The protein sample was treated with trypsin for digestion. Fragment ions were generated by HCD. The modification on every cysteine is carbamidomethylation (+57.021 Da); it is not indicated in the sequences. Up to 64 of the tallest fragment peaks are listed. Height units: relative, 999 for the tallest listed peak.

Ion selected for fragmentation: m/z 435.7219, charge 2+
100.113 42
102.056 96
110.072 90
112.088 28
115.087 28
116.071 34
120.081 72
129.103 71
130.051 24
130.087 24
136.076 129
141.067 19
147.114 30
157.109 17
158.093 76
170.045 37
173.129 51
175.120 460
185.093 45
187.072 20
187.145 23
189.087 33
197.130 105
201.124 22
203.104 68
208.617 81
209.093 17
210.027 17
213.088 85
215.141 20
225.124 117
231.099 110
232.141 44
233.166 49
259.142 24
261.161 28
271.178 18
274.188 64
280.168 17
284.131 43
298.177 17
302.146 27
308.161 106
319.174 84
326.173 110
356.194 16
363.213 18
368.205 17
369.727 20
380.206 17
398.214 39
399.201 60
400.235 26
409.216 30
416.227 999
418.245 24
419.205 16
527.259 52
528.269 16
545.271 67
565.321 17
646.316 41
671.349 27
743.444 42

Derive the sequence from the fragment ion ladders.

Charge 2+ and m/z 435.7219 put the neutral mass of the precursor at 869.429 Da.

Starting from water plus a proton (19.018), the y series reads from the C-terminus:
y1 175.120: +156.102 = R
y2 232.141: +57.021 = G
y3 319.174: +87.033 = S
y4 416.227: +97.053 = P
y5 545.271: +129.044 = E
y6 646.316: +101.045 = T
From the last y ion to the whole peptide (MH+): 224.12 = a gap (residues unknown)

b series read N-terminus first; origin at a proton (1.007):
b? 225.124: +224.117 = a gap (residues unknown)
b? 326.173: +101.049 = T

So far the sequence reads <gap 224.117>TEPSGR, with masses in place of the unread parts.

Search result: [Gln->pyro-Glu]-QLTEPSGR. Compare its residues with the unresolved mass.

[Gln->pyro-Glu]-QL accounts for the 224.117 gap (calc. 224.116).
Total: 869.424 Da calculated, 869.429 Da from the precursor.

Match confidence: 0.99
Labelled peaks:
mz,ion
175.12,y1 +R
232.14,y2 +G
319.17,y3 +S
416.23,y4 +P
208.62,y4++
545.27,y5 +E
646.32,y6 +T
380.21,y7++ +L
225.12,b2 +[Gln->pyro-Glu]-QL
326.17,b3 +T
157.11,y1-H2O
158.09,y1-NH3
302.15,y3-NH3
398.21,y4-H2O
399.20,y4-NH3
527.26,y5-H2O
308.16,b3-H2O
197.13,a2
298.18,a3
185.09,internal-PS
187.15,internal-LT-CO
203.10,internal-TE-CO
213.09,internal-TE-H2O
215.14,internal-LT
231.10,internal-TE
102.06,immonium E
112.09,immonium R-NH3